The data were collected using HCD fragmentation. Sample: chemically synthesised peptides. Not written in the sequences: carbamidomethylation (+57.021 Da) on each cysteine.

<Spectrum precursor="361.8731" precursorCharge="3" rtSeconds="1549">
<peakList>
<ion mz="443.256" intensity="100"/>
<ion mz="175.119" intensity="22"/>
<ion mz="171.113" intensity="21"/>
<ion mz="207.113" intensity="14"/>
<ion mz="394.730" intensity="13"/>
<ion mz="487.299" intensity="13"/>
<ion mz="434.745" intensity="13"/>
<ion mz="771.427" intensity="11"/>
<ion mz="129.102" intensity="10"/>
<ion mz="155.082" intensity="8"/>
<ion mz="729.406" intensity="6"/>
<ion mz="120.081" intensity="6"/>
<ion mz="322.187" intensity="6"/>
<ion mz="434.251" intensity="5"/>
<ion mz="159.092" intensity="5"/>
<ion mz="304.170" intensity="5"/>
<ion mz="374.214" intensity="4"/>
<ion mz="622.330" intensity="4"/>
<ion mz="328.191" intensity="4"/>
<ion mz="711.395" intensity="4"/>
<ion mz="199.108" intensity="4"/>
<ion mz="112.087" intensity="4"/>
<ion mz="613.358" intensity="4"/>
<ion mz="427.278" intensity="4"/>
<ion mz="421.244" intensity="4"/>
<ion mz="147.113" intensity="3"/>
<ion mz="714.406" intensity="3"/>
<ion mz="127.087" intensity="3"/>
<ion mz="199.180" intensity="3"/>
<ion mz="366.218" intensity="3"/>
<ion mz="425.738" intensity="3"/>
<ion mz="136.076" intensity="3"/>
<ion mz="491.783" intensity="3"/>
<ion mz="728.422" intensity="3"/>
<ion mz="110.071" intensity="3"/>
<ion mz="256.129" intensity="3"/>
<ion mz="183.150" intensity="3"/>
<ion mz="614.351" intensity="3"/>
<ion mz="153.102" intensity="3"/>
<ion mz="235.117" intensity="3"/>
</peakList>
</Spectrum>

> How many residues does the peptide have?
The peptide has 9 residues.

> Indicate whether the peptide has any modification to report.
No modifications to list.

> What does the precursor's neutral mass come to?
The m/z less the proton mass (1.00728), all multiplied by 3, is 1082.597 Da.

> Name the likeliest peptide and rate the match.
TPPGTWLRR 99%

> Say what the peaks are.
- y1, 175.119
- y5 2+, 366.218
- y6 2+, 394.730
- y7 2+, 443.256
- y8 2+, 491.783
- y8 3+, 328.191
- b2, 199.108
- y3-NH3, 427.278
- y4-NH3, 613.358
- y5-NH3, 714.406
- y6-NH3, 771.427
- y7-H2O 2+, 434.251
- y7-NH3 2+, 434.745
- a2, 171.113
- int PG-CO, 127.087
- int PG, 155.082
- int PGT, 256.129
- int PGTWLR, 711.395
- immonium R-NH3, 112.087
- immonium W, 159.092